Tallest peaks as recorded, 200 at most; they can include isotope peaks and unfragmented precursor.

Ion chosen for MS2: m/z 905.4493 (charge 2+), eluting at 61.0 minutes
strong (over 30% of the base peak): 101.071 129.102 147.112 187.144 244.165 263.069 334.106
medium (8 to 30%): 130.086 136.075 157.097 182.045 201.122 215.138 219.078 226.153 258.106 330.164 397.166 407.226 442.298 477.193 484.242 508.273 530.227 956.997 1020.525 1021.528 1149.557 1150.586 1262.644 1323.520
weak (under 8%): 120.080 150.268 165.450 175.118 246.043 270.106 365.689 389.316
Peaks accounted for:
mz,ion
147.112,y1
244.165,y2
407.226,y3
508.273,y4
1020.525,y9
1149.557,y10
1262.644,y11
215.138,b2
330.164,b3
477.193,b4
129.102,y1-H2O
130.086,y1-NH3
226.153,y2-H2O
530.227,b5-H2O
187.144,a2
157.097,int(GV)
201.122,int(VT)
219.078,int(M[Oxidation]A)
258.106,int(EQ)
263.069,int(DM[Oxidation])
334.106,int(DM[Oxidation]A)
101.071,Imm-Q
136.075,Imm-Y
1021.528,y9 isotope
Interpretation: TIDM[Oxidation]ALEGVEQVTYPK (prob. 99%)
Modifications: oxidation on M4; Precursor mass error: -1.4 ppm; Intensity explained: 82%; Cleavages seen: 10 of 15; Protein: Pyruvate:ferredoxin (Flavodoxin) oxidoreductase (HMPREF9195_00206, A0AA87NRN2); Precursor neutral mass: 1808.884 Da; Residues whose order the peaks leave open: T1-I2, G8-V12

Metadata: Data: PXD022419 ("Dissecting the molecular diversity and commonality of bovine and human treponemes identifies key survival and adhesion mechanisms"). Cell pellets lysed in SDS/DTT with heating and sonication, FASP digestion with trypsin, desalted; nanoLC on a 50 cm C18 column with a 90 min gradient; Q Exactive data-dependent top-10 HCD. Conditions of this sample: material: cell pellet. Peptides were generated by digestion with trypsin. The instrument was Q Exactive.